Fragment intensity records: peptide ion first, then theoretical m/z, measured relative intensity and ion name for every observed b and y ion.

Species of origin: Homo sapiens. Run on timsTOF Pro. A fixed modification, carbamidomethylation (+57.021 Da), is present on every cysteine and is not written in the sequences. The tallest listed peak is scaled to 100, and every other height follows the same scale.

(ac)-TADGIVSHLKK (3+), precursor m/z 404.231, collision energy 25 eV
275.208 50 y(2)
306.695 100 y(5)^2+
330.130 33 b(3)
387.151 38 b(4)
388.292 37 y(3)
441.282 72 y(8)^2+
498.795 99 y(9)^2+
500.235 47 b(5)
525.351 89 y(4)
534.314 69 y(10)^2+
612.383 60 y(5)
711.451 55 y(6)
824.535 8 y(7)
881.557 45 y(8)

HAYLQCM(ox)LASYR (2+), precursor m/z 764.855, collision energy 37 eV
209.103 88 b(2)
338.182 78 y(2)
372.167 97 b(3)
425.214 68 y(3)
485.251 85 b(4)
496.251 54 y(4)
613.309 39 b(5)
756.371 39 y(6)
773.340 84 b(6)
916.402 68 y(7)
920.375 61 b(7)
1044.460 14 y(8)
1104.496 74 b(9)
1157.544 51 y(9)
1320.608 100 y(10)
1391.645 33 y(11)

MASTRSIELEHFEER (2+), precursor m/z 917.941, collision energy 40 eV
433.204 89 y(3)
717.331 52 y(5)
747.382 14 b(7)
846.374 83 y(6)
876.424 77 b(8)
959.458 14 y(7)
989.508 100 b(9)
1088.501 73 y(8)
1118.551 86 b(10)

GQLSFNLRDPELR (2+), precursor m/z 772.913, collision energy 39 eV
288.203 28 y(2)
386.203 20 b(4)
514.298 100 y(4)
533.272 22 b(5)
629.325 35 y(5)
1031.527 25 b(9)
1257.622 8 b(11)
1370.706 6 b(12)